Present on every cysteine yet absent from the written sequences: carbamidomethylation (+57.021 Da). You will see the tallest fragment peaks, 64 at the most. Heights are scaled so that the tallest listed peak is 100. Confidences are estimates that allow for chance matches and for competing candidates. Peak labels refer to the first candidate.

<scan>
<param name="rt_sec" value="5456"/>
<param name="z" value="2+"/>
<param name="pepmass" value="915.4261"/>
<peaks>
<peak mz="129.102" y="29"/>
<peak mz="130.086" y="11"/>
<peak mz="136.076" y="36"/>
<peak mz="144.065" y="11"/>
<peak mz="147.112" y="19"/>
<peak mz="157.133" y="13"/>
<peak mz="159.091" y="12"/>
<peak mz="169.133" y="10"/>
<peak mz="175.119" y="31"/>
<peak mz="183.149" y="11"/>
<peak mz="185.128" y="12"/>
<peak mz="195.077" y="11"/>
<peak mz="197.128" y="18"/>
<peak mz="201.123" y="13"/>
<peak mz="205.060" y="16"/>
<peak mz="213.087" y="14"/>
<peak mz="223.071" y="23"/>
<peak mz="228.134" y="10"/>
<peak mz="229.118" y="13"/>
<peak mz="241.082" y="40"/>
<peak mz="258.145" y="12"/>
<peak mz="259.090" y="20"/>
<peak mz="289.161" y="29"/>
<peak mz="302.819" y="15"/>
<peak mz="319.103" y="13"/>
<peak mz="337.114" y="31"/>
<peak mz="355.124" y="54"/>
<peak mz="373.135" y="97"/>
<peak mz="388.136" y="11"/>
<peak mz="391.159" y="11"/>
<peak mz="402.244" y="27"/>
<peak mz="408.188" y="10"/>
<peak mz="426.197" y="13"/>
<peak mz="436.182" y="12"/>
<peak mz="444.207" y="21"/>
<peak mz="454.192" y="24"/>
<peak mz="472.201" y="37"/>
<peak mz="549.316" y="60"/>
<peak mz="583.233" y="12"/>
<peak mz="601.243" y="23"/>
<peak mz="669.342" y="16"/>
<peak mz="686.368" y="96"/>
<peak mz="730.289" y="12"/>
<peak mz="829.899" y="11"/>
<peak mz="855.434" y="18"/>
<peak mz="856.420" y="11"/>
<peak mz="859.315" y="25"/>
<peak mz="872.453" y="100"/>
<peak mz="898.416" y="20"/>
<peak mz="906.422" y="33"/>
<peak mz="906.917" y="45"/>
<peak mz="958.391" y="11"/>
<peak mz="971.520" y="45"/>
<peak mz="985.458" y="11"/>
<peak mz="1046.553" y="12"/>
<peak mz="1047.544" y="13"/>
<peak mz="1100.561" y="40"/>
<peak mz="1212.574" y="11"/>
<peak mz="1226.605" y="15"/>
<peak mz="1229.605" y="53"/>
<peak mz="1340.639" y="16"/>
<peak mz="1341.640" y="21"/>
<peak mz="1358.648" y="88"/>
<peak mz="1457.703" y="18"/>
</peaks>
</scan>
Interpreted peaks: y2 at 289.16, y3 at 402.24, y4 at 549.32, y5 at 686.37, y6 at 872.45, y7 at 971.52, y8 at 1100.56, y9 at 1229.61, y10 at 1358.65, y11 at 1457.70, y13++ at 829.90, b2 at 259.09, b3 at 373.14, b4 at 472.20, b5 at 601.24, b6 at 730.29, b8 at 958.39, y5-NH3 at 669.34, y6-NH3 at 855.43, y9-NH3 at 1212.57, y10-H2O at 1340.64, y10-NH3 at 1341.64, b2-H2O at 241.08, b3-H2O at 355.12, b4-H2O at 454.19, b5-H2O at 583.23, a1 at 144.07, a4 at 444.21, precursor-H2O++ at 906.42, precursor-NH3++ at 906.92, int. VE-CO at 201.12, int. VE at 229.12, int. EEE at 388.14, imm(W) at 159.09
Putative IDs:
- (ac)-ESNVEEEVWHFLRN	fairly high, 90%
Mods: acetylation on the N-terminus
Chemical formula: C81H116N22O27
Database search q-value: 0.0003
Species: Mus musculus

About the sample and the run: This one is from Mus musculus. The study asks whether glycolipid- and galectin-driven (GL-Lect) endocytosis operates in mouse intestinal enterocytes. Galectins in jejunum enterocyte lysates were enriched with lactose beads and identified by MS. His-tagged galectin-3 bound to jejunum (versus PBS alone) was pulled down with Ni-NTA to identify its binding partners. The sample was digested using trypsin. The fragmentation method was HCD.